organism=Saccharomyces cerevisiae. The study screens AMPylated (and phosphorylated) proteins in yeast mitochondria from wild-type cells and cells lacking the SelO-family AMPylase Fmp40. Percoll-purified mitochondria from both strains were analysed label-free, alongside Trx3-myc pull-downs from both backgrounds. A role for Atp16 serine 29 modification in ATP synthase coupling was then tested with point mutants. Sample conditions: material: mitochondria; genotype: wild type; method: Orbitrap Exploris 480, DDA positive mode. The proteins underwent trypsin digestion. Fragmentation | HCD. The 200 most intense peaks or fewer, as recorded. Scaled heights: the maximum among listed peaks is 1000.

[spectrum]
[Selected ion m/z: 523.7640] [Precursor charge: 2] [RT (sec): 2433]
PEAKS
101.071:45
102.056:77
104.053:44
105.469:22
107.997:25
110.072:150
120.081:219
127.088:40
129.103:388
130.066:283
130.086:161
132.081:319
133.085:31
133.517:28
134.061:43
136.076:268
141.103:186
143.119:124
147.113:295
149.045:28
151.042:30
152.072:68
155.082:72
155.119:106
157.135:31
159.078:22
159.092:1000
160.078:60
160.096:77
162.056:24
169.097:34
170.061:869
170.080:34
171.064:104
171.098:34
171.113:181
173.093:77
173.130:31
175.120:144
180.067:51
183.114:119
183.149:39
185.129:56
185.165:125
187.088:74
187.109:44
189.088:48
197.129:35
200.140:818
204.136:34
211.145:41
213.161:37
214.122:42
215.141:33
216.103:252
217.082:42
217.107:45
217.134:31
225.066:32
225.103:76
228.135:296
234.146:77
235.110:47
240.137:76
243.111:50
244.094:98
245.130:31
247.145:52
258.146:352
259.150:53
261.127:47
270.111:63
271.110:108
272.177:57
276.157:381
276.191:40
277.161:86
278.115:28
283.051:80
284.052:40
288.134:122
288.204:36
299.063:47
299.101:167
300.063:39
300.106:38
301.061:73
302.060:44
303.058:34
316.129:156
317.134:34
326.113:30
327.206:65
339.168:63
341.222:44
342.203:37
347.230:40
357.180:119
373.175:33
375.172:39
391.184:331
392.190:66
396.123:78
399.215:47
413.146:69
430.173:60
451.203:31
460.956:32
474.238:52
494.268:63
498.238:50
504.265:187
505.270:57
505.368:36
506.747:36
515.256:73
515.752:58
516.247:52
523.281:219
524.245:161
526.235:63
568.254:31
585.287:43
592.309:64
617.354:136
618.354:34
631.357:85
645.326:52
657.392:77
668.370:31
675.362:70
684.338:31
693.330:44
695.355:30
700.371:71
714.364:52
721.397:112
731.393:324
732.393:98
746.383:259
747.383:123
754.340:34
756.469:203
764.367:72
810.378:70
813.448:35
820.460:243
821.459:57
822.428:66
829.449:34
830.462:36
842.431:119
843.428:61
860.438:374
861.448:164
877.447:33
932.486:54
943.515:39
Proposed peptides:
  WENLIDEK, 99%
Modified residues: none; Calculated mass: 1045.5080 Da; Precursor error: +5.2 ppm; Bond coverage: 7 of 7; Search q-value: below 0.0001; From protein: Small ribosomal subunit protein mS29 (RSM23, Q01163); Protein positions: 422-429; Neutral mass: 1045.513 Da; Stretches of unproven order: none
Annotation:
159.09 imm(W)
129.10 y1-H2O
276.16 y2
860.44 y7
258.15 y2-H2O
391.18 y3
731.39 y6
147.11 y1
504.27 y4
861.45 y7 M+1
130.09 y1-NH3
316.13 b2
617.35 y5
288.13 a2
842.43 y7-H2O
357.18 int ENL
732.39 y6 M+1
277.16 y2 M+1
102.06 imm(E)
160.10 imm(W) M+1
515.26 p-NH3++
413.15 b3-NH3
392.19 y3 M+1
526.24 b4-NH3
339.17 int ENL-H2O
843.43 y7-H2O M+1
430.17 b3
505.27 y4 M+1
259.15 y2-H2O M+1
714.36 y6-NH3
342.20 int LID
317.13 b2 M+1
618.35 y5 M+1
754.34 b6-NH3
373.18 y3-H2O